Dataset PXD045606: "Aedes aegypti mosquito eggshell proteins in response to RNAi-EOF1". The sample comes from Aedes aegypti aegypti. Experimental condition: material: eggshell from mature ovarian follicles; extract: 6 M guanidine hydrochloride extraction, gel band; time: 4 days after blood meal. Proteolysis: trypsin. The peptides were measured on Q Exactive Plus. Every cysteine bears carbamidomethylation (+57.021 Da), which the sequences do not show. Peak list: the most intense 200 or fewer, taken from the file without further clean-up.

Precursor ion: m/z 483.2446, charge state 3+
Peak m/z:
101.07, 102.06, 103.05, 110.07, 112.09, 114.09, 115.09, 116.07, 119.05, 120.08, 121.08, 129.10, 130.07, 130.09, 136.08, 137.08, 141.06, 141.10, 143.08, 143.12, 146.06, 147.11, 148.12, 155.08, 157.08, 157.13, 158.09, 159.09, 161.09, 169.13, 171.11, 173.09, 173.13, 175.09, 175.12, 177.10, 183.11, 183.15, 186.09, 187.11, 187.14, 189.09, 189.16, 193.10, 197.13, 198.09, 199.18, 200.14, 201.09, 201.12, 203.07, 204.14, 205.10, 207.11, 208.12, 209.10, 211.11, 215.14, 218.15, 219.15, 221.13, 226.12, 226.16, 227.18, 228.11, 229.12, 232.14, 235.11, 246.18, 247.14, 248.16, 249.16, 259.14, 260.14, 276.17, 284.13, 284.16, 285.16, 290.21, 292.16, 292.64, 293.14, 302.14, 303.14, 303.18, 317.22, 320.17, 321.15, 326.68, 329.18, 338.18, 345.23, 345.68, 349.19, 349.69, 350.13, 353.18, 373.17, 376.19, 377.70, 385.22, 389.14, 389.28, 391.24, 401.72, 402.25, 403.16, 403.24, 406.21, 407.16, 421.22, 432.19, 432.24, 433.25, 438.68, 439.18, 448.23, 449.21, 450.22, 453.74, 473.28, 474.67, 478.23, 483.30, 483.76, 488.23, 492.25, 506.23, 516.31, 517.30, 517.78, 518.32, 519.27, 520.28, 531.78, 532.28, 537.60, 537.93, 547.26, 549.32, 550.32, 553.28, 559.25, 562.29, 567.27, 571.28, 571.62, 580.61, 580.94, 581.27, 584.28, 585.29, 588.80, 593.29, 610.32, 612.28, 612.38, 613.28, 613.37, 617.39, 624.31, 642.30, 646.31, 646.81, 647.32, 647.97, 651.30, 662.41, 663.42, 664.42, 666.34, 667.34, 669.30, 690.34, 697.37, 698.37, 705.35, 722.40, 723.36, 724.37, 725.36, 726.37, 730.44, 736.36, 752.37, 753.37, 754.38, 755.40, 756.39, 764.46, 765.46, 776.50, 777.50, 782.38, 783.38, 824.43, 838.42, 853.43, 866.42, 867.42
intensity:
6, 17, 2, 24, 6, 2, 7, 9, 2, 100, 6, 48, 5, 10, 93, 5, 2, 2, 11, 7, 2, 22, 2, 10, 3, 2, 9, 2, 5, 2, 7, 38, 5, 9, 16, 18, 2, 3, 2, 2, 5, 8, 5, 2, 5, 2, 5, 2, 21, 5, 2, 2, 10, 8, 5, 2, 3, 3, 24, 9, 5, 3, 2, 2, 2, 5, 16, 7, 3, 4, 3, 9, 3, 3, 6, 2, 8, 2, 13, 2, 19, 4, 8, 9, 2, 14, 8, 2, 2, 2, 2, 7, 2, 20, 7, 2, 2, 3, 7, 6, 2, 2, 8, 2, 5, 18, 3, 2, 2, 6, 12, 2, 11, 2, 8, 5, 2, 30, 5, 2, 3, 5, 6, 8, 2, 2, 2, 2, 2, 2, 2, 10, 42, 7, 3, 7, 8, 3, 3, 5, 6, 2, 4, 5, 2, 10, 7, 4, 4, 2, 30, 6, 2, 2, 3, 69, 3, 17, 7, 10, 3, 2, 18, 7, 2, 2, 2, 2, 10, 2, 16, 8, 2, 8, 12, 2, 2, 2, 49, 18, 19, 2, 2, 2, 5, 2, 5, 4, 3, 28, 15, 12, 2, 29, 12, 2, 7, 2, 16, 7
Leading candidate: YREYLGFSDVAK - near certain, 99%
Modifications: none
Calculated mass: 1446.7143 Da
Matched intensity: 52%
Bond coverage: 10 of 11
Precursor neutral mass: 1446.712 Da
Order not fixed by the main ion series: Y1-R2
Peak identities: 147.11 y1 | 218.15 y2 | 317.22 y3 | 432.24 y4 | 519.27 y5 | 260.14 y5++ | 666.34 y6 | 723.36 y7 | 320.17 b2 | 449.21 b3 | 612.28 b4 | 725.36 b5 | 782.38 b6 | 129.10 y1-H2O | 130.09 y1-NH3 | 200.14 y2-H2O | 201.12 y2-NH3 | 705.35 y7-H2O | 353.18 y7-H2O++ | 303.14 b2-NH3 | 432.19 b3-NH3 | 642.30 b11-H2O++ | 421.22 a3 | 584.28 a4 | 697.37 a5 | 754.38 a6 | 143.12 int LG-CO | 171.11 int LG | 177.10 int GF-CO | 203.07 int SD | 205.10 int GF | 207.11 int FS-CO | 235.11 int FS | 302.14 int SDV | 350.13 int FSD | 373.17 int SDVA | 407.16 int GFSD | 102.06 imm(E) | 112.09 imm(R-NH3) | 120.08 imm(F) | 136.08 imm(Y) | 121.08 imm(F) iso1 | 137.08 imm(Y) iso1 | 148.12 y1 iso1 | 433.25 y4 iso1 | 450.22 b3 iso1 | 520.28 y5 iso1 | 585.29 a4 iso1 | 613.28 b4 iso1 | 667.34 y6 iso1 | 698.37 a5 iso1 | 724.37 y7 iso1 | 726.37 b5 iso1 | 783.38 b6 iso1